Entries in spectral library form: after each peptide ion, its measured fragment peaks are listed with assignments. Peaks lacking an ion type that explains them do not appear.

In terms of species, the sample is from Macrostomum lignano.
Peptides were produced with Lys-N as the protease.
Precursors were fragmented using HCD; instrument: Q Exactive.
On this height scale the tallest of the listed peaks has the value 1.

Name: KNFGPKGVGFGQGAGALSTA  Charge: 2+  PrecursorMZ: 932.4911
m/z:101.072 abundance:0.29 label:imm Q
m/z:120.081 abundance:0.54 label:imm F
m/z:129.066 abundance:0.21 label:internal-GA
m/z:161.092 abundance:0.27 label:internal-ST-CO
m/z:171.077 abundance:0.23 label:internal-ST-H2O
m/z:173.092 abundance:0.61 label:y2-H2O
m/z:177.103 abundance:0.29 label:internal-FG-CO
m/z:186.088 abundance:0.53 label:internal-GQ
m/z:189.087 abundance:0.87 label:internal-ST
m/z:191.103 abundance:0.98 label:y2
m/z:201.124 abundance:0.31 label:internal-LS
m/z:205.098 abundance:0.33 label:internal-FG
m/z:226.119 abundance:0.36 label:b2-NH3
m/z:226.155 abundance:0.62 label:internal-PK
m/z:242.150 abundance:0.30 label:internal-GAL
m/z:243.146 abundance:0.39 label:b2
m/z:257.125 abundance:0.56 label:internal-QGA
m/z:260.124 abundance:0.33 label:y3-H2O
m/z:262.119 abundance:0.26 label:internal-NF
m/z:278.135 abundance:0.42 label:y3
m/z:283.177 abundance:0.26 label:internal-GPK
m/z:329.182 abundance:0.30 label:internal-GALS
m/z:342.214 abundance:0.31 label:internal-KGVG
m/z:372.204 abundance:0.25 label:b3-H2O
m/z:390.214 abundance:0.46 label:b3
m/z:447.235 abundance:0.35 label:b4
m/z:586.339 abundance:0.21 label:internal-PKGVGF
m/z:672.385 abundance:0.50 label:b6
m/z:692.861 abundance:0.25 label:b15-H2O++
m/z:693.356 abundance:0.30 label:b15-NH3++
m/z:701.866 abundance:0.62 label:b15++
m/z:728.380 abundance:0.42 label:b16-H2O++
m/z:728.877 abundance:0.53 label:b16-NH3++
m/z:737.385 abundance:1.00 label:b16++
m/z:785.420 abundance:0.25 label:b17-NH3++
m/z:793.927 abundance:0.41 label:b17++
m/z:828.480 abundance:0.57 label:b8
m/z:1032.564 abundance:0.32 label:b10
m/z:1217.644 abundance:0.39 label:b12
m/z:1345.702 abundance:0.39 label:b14
m/z:1473.764 abundance:0.25 label:b16
m/z:1474.769 abundance:0.31 label:y17
P(correct): 0.99

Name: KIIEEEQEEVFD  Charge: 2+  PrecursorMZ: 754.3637
m/z:101.072 abundance:0.07 label:imm Q
m/z:102.056 abundance:0.17 label:imm E
m/z:120.081 abundance:1.00 label:imm F
m/z:281.114 abundance:0.33 label:y2
m/z:355.271 abundance:0.05 label:b3
m/z:369.141 abundance:0.03 label:internal-EEQ-H2O
m/z:387.151 abundance:0.04 label:internal-EEQ
m/z:613.358 abundance:0.03 label:b5
m/z:742.402 abundance:0.04 label:b6
m/z:870.460 abundance:0.05 label:b7
m/z:999.502 abundance:0.07 label:b8
m/z:1128.544 abundance:0.16 label:b9
m/z:1227.612 abundance:0.07 label:b10
P(correct): 0.99

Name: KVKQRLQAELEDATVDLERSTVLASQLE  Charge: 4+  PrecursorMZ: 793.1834
m/z:101.072 abundance:0.42 label:imm Q
m/z:102.056 abundance:0.09 label:imm E
m/z:130.050 abundance:0.11 label:y1-H2O
m/z:148.061 abundance:0.57 label:y1
m/z:159.077 abundance:0.14 label:internal-AS
m/z:173.129 abundance:0.15 label:internal-TV-CO
m/z:185.129 abundance:0.15 label:internal-LA
m/z:198.087 abundance:0.07 label:internal-SQ-H2O
m/z:201.124 abundance:0.07 label:internal-TV
m/z:216.098 abundance:0.54 label:internal-SQ
m/z:242.150 abundance:0.07 label:internal-LQ
m/z:243.134 abundance:0.09 label:y2-H2O
m/z:261.145 abundance:1.00 label:y2
m/z:269.125 abundance:0.10 label:internal-ASQ-H2O
m/z:287.135 abundance:0.18 label:internal-ASQ
m/z:329.182 abundance:0.16 label:internal-SQL
m/z:371.193 abundance:0.10 label:y3-H2O
m/z:400.220 abundance:0.11 label:internal-LASQ
m/z:459.210 abundance:0.08 label:y4-NH3
m/z:476.236 abundance:0.09 label:y4
m/z:541.328 abundance:0.17 label:b9++
m/z:597.870 abundance:0.22 label:b10++
m/z:662.392 abundance:0.26 label:b11++
m/z:719.905 abundance:0.41 label:b12++
m/z:755.424 abundance:0.49 label:b13++
m/z:796.943 abundance:0.24 label:b14-H2O++
m/z:804.436 abundance:0.62 label:b21+++
m/z:805.947 abundance:0.40 label:b14++
m/z:837.458 abundance:0.46 label:b22+++
m/z:846.477 abundance:0.10 label:b15-H2O++
m/z:855.481 abundance:0.22 label:b15++
m/z:875.154 abundance:0.35 label:b23+++
m/z:898.831 abundance:0.18 label:b24+++
m/z:912.996 abundance:0.20 label:b16++
m/z:1197.146 abundance:0.17 label:b21-H2O++
m/z:1206.148 abundance:0.14 label:b21++
m/z:1255.684 abundance:0.43 label:b22++
m/z:1312.225 abundance:0.13 label:b23++
m/z:1347.746 abundance:0.07 label:b24++
m/z:1382.256 abundance:0.09 label:b25-H2O++
P(correct): 0.99

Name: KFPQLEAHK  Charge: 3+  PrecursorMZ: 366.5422
m/z:101.072 abundance:0.11 label:imm Q
m/z:102.056 abundance:0.12 label:imm E
m/z:110.072 abundance:0.41 label:imm H
m/z:120.081 abundance:0.20 label:imm F
m/z:129.103 abundance:1.00 label:y1-H2O
m/z:130.087 abundance:0.08 label:y1-NH3
m/z:147.113 abundance:0.10 label:y1
m/z:259.144 abundance:0.05 label:b2-NH3
m/z:266.161 abundance:0.07 label:y2-H2O
m/z:276.171 abundance:0.09 label:b2
m/z:284.172 abundance:0.12 label:y2
m/z:320.136 abundance:0.06 label:internal-EAH-H2O
m/z:338.146 abundance:0.09 label:internal-EAH
m/z:355.210 abundance:0.12 label:y3
m/z:373.224 abundance:0.05 label:b3
m/z:411.728 abundance:0.04 label:y7++
m/z:466.242 abundance:0.11 label:y4-H2O
m/z:484.254 abundance:0.16 label:y4
m/z:501.284 abundance:0.05 label:b4
m/z:597.337 abundance:0.07 label:y5
P(correct): 0.99